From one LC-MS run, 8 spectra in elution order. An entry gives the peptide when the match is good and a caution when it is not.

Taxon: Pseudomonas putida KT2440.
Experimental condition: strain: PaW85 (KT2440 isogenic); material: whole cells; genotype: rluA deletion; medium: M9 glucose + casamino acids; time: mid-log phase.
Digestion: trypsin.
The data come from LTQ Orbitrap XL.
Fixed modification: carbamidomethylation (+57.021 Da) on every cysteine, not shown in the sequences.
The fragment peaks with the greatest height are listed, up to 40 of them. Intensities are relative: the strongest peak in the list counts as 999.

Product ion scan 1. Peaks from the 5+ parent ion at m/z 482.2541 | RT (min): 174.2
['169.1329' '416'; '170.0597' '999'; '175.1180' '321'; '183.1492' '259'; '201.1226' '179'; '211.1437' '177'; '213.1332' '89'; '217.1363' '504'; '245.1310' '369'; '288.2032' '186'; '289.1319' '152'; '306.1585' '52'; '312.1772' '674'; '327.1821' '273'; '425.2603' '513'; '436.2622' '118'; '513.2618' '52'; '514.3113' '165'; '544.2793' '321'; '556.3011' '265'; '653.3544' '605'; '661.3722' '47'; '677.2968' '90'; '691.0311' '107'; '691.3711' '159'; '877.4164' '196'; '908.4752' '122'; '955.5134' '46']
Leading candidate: WFDLTLRGVEAHAGPTPMHLR selected as M+3, probability 90%
Elemental formula: C109H166N32O28S | Calculated mass: 2403.2270 Da | Share of listed intensity explained: 36% | From protein: N-carbamoyl-beta-alanine amidohydrolase/allantoine amidohydrolase 2 (hyuC, Q88FQ3) | Observed mass: 2406.234 Da (M+3 peak)
Peak annotations: 175.1180: y1 | 213.1332: y3++ | 288.2032: y2 | 306.1585: a2 | 327.1821: y5++ | 425.2603: y3 | 556.3011: y4 | 653.3544: y5 | 691.0311: y19+++ | 691.3711: y19+++ M+1 | 908.4752: y8

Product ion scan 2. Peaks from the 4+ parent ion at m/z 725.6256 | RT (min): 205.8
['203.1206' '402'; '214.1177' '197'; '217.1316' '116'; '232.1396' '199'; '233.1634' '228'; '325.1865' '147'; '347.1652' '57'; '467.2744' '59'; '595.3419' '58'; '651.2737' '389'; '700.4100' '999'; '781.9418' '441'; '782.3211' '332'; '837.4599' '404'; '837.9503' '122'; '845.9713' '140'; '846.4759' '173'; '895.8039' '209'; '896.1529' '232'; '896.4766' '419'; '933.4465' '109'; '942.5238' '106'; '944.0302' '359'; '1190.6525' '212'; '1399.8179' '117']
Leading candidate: MVPFAGYDMPVQYPLGVLKEHLHTR selected as M+1, probability 50%; or M(ox)VPFAGFDMPVQYPLGVLKEHLHTR selected as M+1, probability 10%; or something unlisted, probability 40%
Observed mass: 2898.473 Da (M+1 peak)
Peak annotations, assuming the first: 203.1206: a2 | 325.1865: internal-PVQ | 467.2744: y12+++ | 595.3419: y10++ | 651.2737: internal-PFAGYD | 700.4100: y12++ | 781.9418: y13++ | 837.4599: y14-NH3++ | 845.9713: y14++ | 846.4759: y14++ M+1 | 944.0302: y16++ | 1399.8179: y12

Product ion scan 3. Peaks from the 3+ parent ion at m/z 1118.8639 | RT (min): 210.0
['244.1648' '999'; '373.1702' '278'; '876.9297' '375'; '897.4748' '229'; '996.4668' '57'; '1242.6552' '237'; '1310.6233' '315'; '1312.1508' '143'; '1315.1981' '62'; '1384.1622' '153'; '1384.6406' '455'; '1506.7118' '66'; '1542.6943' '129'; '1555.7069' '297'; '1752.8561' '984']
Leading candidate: WSEALFGYTIGHPDGDLSFDERDSAPFVPK selected as M+1, probability 60%; or something unlisted, probability 40%
Observed mass: 3353.570 Da (M+1 peak)
Peak annotations: 244.1648: y2 | 373.1702: internal-GDLS | 996.4668: y18++ | 1310.6233: y24++ | 1555.7069: b28++

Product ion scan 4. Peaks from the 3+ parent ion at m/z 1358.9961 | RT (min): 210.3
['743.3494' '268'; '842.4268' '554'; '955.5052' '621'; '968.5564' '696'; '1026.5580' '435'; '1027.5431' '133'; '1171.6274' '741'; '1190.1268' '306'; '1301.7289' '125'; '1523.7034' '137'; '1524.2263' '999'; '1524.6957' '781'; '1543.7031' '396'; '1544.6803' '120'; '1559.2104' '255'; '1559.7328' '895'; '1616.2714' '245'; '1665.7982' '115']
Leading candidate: KGEAEEVVIAGPTCDSADIMYEN(deam)YKYGLPLNLAIGDR selected as M+2, probability 40%; or KGEAEEVVIAGPTCDSADIMYENYKYGLPLNLAIGDR selected as M+3, probability 20%; or something unlisted, probability 40%
Observed mass: 4073.966 Da (M+2 peak)
Peak annotations, assuming the first: 743.3494: b7 | 842.4268: b8 | 955.5052: b9 | 968.5564: y9 | 1026.5580: b10 | 1301.7289: y12 | 1524.2263: y27++ | 1544.6803: b28-NH3++ | 1559.7328: y28++ | 1616.2714: y29++ | 1665.7982: y30++

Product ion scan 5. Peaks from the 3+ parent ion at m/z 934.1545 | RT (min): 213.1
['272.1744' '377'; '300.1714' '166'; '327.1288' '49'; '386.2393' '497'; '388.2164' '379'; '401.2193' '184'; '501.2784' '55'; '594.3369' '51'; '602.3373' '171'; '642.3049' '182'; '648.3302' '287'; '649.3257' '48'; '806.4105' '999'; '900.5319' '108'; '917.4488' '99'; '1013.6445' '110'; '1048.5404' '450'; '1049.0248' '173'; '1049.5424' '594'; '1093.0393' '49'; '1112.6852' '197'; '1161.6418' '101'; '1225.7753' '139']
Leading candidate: WLTLTSPNDPNGVELLLEPDAHPAAK selected as M+2, probability 60%; or WLTLTSPNDPN(deam)GVELLLEPDAHPAAK selected as M+1, probability 20%; or WLTLTSPN(deam)DPNGVELLLEPDAHPAAK selected as M+1, probability 5%
From protein: VOC domain-containing protein (PP_2573, Q88JS5) | Observed mass: 2799.442 Da (M+2 peak)
Peak annotations, assuming the first: 272.1744: a2 | 300.1714: b2 | 327.1288: internal-PND | 386.2393: y4 | 401.2193: b3 | 594.3369: y6 | 806.4105: y8 | 917.4488: y9-H2O | 1048.5404: y10 | 1049.0248: y20++ | 1049.5424: y10 M+1 | 1161.6418: y11

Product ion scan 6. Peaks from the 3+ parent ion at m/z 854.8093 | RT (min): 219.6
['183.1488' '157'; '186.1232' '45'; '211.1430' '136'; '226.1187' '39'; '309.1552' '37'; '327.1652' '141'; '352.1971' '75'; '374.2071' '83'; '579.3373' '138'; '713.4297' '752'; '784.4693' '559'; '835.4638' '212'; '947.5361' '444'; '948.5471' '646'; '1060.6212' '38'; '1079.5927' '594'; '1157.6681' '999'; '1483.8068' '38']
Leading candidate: TLHVGVDLLMPAGTPLYAPIAGTVR, probability 70%; or TLHIGVDLVMPAGTPLYAPIAGTVR, probability 20%
Observed mass: 2561.406 Da
Peak annotations, assuming the first: 183.1488: internal-PL-CO | 211.1430: internal-PL | 226.1187: internal-PAG | 327.1652: internal-PAGT | 352.1971: b3 | 374.2071: internal-PLY | 579.3373: y11++ | 713.4297: y7 | 784.4693: y8 | 835.4638: b8 | 947.5361: y9 | 948.5471: b9 | 1060.6212: y10 | 1079.5927: b10 | 1157.6681: y11 | 1483.8068: y15

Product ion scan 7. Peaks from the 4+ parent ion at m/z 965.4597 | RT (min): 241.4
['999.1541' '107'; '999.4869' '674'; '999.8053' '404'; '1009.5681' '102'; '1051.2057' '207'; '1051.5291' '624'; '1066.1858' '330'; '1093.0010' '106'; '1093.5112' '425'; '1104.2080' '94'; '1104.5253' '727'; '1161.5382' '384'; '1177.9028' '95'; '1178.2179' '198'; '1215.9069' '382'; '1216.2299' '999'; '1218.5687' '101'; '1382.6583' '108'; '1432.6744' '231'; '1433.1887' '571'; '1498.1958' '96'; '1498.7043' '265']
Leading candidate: VLDGYDSLMTTNLLHGFLWQN(deam)GEAMNYDRNLEK, probability 60%; or VLDGYDSLMTTNLLHGFLWQNGEAMNYDRNLEK selected as M+1, probability 10%; or VLDGYDSLMTTNLLHGFLWQ(deam)NGEAMNYDRNLEK, probability 10%; or VLDGYDSLMTTN(deam)LLHGFLWQNGEAMNYDRNLEK, probability 5%; or something unlisted, probability 15%
From protein: Acylneuraminate cytidylyltransferase (PP_1790, Q88LY6) | Observed mass: 3857.810 Da
Peak annotations, assuming the first: 999.4869: y25+++ | 1051.5291: y8 | 1066.1858: y27+++ | 1093.5112: y18++ | 1104.5253: y28+++ | 1177.9028: y30+++ | 1216.2299: y31+++ | 1218.5687: y20++ | 1382.6583: y11 | 1433.1887: y24++ | 1498.7043: y25++

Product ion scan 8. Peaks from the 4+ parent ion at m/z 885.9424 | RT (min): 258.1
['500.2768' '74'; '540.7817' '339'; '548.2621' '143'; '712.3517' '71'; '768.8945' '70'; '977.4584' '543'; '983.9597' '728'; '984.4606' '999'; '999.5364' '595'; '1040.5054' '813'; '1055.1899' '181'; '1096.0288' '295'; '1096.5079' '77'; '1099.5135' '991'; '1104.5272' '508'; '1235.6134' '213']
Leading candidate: LANGTEISVADFIQIDEWIDIDTRDNSFKGR selected as M+2, probability 50%; or LAN(deam)GTEISVADFIQIDEWIDIDTRDNSFKGR selected as M+1, probability 10%; or something unlisted, probability 40%
Observed mass: 3539.740 Da (M+2 peak)
Peak annotations, assuming the first: 540.7817: y9++ | 712.3517: y12++ | 768.8945: y13++ | 983.9597: y16++ | 984.4606: y16++ M+1 | 1040.5054: y17++ | 1096.0288: y18-NH3++ | 1104.5272: y18++